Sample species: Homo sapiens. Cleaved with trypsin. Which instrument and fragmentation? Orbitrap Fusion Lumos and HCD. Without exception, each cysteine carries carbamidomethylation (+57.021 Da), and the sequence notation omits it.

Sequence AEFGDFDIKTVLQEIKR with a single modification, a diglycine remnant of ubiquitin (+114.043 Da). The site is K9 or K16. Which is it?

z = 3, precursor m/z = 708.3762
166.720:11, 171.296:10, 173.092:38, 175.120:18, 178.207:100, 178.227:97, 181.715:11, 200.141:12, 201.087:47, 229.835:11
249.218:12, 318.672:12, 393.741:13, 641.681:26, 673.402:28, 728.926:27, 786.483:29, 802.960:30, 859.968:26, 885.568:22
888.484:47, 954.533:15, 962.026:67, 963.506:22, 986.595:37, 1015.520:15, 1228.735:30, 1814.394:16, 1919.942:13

Site assignment: K9 (AEFGDFDIK[GG]TVLQEIKR). Evidence: y(5) at 673.402, y(6) at 786.483 and y(8) at 986.595. Fits K9. Does not fit K16.

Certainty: 99%
Labelled peaks:
- y(1), 175.12
- y(5), 673.40
- y(6), 786.48
- y(6)(2+), 393.74
- y(7), 885.57
- y(8), 986.60
- y(9), 1228.74
- y(11)(2+), 728.93
- y(13)(2+), 859.97
- y(14)(2+), 888.48
- y(15)(2+), 962.03
- y(15)(3+), 641.68
- b(2), 201.09
- y(3)-NH3(2+), 200.14
- a(2), 173.09